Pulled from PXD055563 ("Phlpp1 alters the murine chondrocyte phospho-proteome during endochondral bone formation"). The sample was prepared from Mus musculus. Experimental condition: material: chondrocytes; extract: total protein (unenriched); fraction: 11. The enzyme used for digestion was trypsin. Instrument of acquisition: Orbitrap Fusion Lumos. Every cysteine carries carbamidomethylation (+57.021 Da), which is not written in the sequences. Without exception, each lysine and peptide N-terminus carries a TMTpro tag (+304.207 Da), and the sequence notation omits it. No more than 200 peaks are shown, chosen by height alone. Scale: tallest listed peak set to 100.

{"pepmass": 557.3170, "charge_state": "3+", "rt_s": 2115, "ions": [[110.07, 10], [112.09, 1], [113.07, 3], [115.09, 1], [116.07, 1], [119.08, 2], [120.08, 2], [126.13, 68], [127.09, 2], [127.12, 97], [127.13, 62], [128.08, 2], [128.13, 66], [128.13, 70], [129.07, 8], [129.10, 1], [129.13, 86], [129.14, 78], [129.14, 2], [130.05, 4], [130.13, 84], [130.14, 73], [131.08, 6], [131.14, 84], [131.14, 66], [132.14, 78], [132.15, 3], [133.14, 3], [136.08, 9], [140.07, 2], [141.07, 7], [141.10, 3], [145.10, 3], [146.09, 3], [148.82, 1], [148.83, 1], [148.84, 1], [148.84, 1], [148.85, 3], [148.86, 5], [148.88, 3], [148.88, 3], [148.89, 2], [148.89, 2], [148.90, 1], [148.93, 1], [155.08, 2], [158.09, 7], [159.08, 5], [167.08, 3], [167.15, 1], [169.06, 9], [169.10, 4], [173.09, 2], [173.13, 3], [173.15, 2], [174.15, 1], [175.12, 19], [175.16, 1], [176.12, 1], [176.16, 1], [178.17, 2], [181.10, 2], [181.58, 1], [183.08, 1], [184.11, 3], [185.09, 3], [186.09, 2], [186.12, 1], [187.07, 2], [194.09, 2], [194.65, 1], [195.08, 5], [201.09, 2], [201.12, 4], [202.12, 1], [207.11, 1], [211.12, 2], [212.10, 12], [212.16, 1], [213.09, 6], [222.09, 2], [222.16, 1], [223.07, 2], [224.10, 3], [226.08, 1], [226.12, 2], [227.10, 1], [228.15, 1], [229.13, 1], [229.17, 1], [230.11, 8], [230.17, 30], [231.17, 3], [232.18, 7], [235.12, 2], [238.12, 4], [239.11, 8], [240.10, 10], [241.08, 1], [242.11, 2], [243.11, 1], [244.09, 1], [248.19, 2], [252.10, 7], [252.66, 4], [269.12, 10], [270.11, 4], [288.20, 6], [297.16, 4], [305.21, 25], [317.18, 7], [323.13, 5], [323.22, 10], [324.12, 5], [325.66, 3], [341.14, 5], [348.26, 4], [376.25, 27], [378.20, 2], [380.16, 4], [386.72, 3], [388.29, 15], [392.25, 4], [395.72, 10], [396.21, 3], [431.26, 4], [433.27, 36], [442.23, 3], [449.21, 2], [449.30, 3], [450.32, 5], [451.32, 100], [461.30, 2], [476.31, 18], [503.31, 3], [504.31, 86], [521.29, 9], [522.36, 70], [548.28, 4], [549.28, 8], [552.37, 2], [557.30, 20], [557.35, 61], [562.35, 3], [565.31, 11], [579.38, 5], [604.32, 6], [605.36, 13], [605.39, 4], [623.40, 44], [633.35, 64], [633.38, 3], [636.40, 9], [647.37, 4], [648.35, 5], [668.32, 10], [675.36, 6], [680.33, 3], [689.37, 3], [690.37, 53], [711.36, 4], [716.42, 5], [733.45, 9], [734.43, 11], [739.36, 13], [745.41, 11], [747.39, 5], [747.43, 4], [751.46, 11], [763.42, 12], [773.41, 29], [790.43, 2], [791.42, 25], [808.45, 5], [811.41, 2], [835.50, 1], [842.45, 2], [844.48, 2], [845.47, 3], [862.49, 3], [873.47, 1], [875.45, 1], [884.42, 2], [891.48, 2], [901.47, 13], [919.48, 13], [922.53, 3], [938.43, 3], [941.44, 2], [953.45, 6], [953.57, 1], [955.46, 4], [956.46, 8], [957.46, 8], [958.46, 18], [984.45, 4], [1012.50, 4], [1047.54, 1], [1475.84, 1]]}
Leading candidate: AGAEGTQQTAK - 0.99
Chemical formula: C58[13C]14H122N16[15N]4O24
Mass error: -0.0 ppm
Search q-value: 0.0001
Source protein: Zinc finger CCCH domain-containing protein 8 (Zc3h8, Q9JJ48)
Position in protein: 128-138
Measured neutral mass: 1668.929 Da
Fragment ions:
| m/z | ion |
|---|---|
| 451.32 | y1 |
| 522.36 | y2 |
| 623.40 | y3 |
| 751.46 | y4 |
| 376.25 | b1 |
| 433.27 | b2 |
| 504.31 | b3 |
| 633.35 | b4 |
| 690.37 | b5 |
| 791.42 | b6 |
| 919.48 | b7 |
| 1047.54 | b8 |
| 605.39 | y3-H2O |
| 733.45 | y4-H2O |
| 734.43 | y4-NH3 |
| 862.49 | y5-NH3 |
| 431.26 | y5-H2O^2+ |
| 773.41 | b6-H2O |
| 901.47 | b7-H2O |
| 348.26 | a1 |
| 476.31 | a3 |
| 605.36 | a4 |
| 763.42 | a6 |
| 891.48 | a7 |
| 129.07 | int(GA) |
| 131.08 | int(GT-CO) |
| 141.07 | int(GT-H2O) |
| 145.10 | int(TA-CO) |
| 155.08 | int(TA-H2O) |
| 159.08 | int(GT) |
| 169.06 | int(EG-H2O) |
| 173.09 | int(TA) |
| 183.08 | int(AE-H2O) |
| 187.07 | int(EG) |
| 201.09 | int(AE) |
| 202.12 | int(TQ-CO) |
| 212.10 | int(TQ-H2O) |
| 230.11 | int(TQ) |
| 305.21 | intact tag |
| 126.13 | tag reporter |
| 127.12 | tag reporter |
| 127.13 | tag reporter |
| 128.13 | tag reporter |
| 128.13 | tag reporter |
| 129.13 | tag reporter |
| 129.14 | tag reporter |
| 129.14 | tag reporter |
| 130.13 | tag reporter |
| 130.14 | tag reporter |
| 131.14 | tag reporter |
| 131.14 | tag reporter |
| 132.14 | tag reporter |
| 132.15 | tag reporter |
| 133.14 | tag reporter |
Probably co-isolated: SEM(ox)APAQGQK [z=3] - b2 521.29, y2 579.38, y3 636.40, b3 668.32, b4 739.36, y5 835.50